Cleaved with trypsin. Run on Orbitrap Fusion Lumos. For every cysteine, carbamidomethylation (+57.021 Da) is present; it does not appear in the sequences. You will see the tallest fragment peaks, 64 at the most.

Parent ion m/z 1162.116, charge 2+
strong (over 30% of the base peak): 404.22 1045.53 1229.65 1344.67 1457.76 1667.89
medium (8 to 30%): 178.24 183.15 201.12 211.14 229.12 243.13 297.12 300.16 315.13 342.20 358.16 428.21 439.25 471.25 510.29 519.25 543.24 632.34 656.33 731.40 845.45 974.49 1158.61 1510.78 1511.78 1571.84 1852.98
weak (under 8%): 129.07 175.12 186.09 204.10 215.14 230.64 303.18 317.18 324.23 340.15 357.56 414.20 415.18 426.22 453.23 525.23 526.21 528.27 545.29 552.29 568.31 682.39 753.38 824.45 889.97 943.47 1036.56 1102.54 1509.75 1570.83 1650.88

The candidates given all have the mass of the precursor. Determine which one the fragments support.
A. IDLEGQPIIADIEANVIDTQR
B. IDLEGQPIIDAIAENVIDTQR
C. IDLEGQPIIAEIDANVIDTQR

The answer is IDLEGQPIIDAIAENVIDTQR, option B. Matched b and y ions: 20 for A, 22 for B and 18 for C.

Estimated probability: 90%
Peak labels: 175.12 = y1 +R; 303.18 = y2 +Q; 404.22 = y3 +T; 519.25 = y4 +D; 632.34 = y5 +I; 731.40 = y6 +V; 845.45 = y7 +N; 974.49 = y8 +E; 1045.53 = y9 +A; 1158.61 = y10 +I; 1229.65 = y11 +A; 1344.67 = y12 +D; 1457.76 = y13 +I; 1570.83 = y14 +I; 1667.89 = y15 +P; 1852.98 = y17 +GQ; 229.12 = b2 +ID; 342.20 = b3 +L; 471.25 = b4 +E; 528.27 = b5 +G; 656.33 = b6 +Q; 753.38 = b7 +P; 1650.88 = y15-NH3; 889.97 = y16-NH3 2+; 453.23 = b4-H2O; 201.12 = a2; 183.15 = internal-PI-CO; 186.09 = internal-GQ; 211.14 = internal-PI; 215.14 = internal-LE-CO; 243.13 = internal-LE; 297.12 = internal-EGQ-H2O; 300.16 = internal-LEG; 315.13 = internal-EGQ; 324.23 = internal-PII; 340.15 = internal-DLE-H2O; 358.16 = internal-DLE; 414.20 = internal-AENV; 415.18 = internal-DLEG; 428.21 = internal-LEGQ; 439.25 = internal-PIID; 510.29 = internal-PIIDA; 1571.84 = y14 iso1